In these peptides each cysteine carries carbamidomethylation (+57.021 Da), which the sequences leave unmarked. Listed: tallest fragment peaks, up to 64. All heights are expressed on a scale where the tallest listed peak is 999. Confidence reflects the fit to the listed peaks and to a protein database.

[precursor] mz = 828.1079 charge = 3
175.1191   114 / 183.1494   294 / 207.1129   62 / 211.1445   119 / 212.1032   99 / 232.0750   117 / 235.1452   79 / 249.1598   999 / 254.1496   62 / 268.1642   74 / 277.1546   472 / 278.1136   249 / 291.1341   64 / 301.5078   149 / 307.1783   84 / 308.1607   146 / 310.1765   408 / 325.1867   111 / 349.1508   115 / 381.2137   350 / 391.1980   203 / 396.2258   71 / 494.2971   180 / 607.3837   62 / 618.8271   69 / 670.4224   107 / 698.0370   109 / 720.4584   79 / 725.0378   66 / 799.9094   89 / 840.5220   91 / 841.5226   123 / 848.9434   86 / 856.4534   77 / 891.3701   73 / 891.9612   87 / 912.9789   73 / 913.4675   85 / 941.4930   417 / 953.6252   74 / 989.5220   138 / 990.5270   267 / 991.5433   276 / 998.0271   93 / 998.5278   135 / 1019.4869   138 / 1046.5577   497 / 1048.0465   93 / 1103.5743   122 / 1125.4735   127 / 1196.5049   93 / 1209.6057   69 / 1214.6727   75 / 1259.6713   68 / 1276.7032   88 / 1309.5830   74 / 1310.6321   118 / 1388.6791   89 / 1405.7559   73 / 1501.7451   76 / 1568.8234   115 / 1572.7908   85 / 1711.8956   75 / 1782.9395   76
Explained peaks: internal PL-CO at 183.1494, internal PL at 211.1445, internal NP at 212.1032, a2 at 249.1598, internal PLG at 268.1642, b2 at 277.1546, internal YN at 278.1136, y2 at 310.1765, internal NPL at 325.1867, y3 at 381.2137, b3 at 391.1980, internal PLGQ at 396.2258, y4 at 494.2971, y5 at 607.3837, y18+++ at 698.0370, y6 at 720.4584, y14++ at 848.9434, y15++ at 912.9789, y16++ at 941.4930, y17-NH3++ at 989.5220, y17++ at 998.0271, y17++ 13C at 998.5278, y18++ at 1046.5577, y19++ at 1103.5743, y11 at 1276.7032, y12 at 1405.7559, y13 at 1568.8234
Peptide: IYNPLGQQYEAVDRDLLLAYK [99%]
Modified residues: none; Elemental formula: C114H176N28O34; Theoretical neutral mass: 2481.2904 Da; Precursor error: +4.6 ppm; Bonds covered: 14 of 20; Order not shown by the fragments: I1-Y2, A11-D15, Y20-K21

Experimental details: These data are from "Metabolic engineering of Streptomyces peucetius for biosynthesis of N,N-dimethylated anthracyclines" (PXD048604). Organism: Streptomyces peucetius subsp. caesius. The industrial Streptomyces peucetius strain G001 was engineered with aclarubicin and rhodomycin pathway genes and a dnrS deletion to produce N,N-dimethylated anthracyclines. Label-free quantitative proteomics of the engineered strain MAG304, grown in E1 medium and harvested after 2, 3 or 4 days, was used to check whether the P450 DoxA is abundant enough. The sample was digested using trypsin. Instrument: Q Exactive HF, HCD.